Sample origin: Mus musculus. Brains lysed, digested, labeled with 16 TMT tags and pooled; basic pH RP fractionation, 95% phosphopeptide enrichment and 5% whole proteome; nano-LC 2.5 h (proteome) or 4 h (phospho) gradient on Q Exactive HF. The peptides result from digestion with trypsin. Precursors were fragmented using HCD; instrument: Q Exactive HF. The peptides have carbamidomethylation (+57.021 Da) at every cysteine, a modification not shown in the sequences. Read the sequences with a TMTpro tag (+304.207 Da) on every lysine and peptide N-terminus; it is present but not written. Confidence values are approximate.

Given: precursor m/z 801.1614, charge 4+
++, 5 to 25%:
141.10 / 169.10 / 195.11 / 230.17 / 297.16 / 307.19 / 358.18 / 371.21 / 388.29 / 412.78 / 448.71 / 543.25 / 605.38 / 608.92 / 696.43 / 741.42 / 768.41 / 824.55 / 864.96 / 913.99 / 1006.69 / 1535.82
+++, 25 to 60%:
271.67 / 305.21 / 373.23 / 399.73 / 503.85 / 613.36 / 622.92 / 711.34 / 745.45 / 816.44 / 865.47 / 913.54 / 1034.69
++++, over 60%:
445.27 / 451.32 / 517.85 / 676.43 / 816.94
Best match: S[+79.9663]APAQGGSAPAPPPPPTHTVQHEGFLLR [0.60] / something else [0.40]
Identified fragments:
- y5, 605.38
- y14^2, 816.44
- y15^2, 864.96
- b2, 543.25
- b4, 711.34
- b2-H3PO4, 445.27
- b4-H3PO4, 613.36
- b5-H3PO4, 741.42
- internal-PAQ, 297.16
- whole tag, 305.21